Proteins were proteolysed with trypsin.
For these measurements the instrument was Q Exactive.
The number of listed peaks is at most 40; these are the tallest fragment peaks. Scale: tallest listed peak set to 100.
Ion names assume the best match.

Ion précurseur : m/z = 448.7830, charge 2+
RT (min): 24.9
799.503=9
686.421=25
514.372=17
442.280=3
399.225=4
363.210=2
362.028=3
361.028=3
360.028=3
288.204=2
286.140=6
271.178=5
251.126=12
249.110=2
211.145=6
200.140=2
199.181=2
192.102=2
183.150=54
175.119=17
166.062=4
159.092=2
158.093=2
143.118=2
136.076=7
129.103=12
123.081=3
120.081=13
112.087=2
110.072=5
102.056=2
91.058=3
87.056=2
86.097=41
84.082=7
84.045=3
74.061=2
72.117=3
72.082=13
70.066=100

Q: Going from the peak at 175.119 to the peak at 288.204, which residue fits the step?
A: That is a gap of 113.085, so it matches leucine or isoleucine (L/I) (residue mass 113.084).

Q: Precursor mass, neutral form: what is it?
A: 895.551 Da, which is the difference m/z − 1.00728 multiplied by 2.

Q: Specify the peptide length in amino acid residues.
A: 8 residues in total.

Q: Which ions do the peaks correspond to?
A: 175.119 is y_1 +R, 288.204 is y_2 +I, 514.372 is y_4 +LL, 686.421 is y_6 +GD, 799.503 is y_7 +I, 211.145 is b_2 +PI, 158.093 is y_1-NH3, 271.178 is y_2-NH3, 183.150 is a_2, 286.140 is int IGD, 399.225 is int IGDL, 70.066 is immonium P, 86.097 is immonium L/I, 112.087 is immonium R-NH3

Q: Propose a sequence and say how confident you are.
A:
1. PIGDLLIR [98%]

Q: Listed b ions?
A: b2.

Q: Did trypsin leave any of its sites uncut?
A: Count: 0.

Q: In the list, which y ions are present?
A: y1, y2, y4, y6 and y7.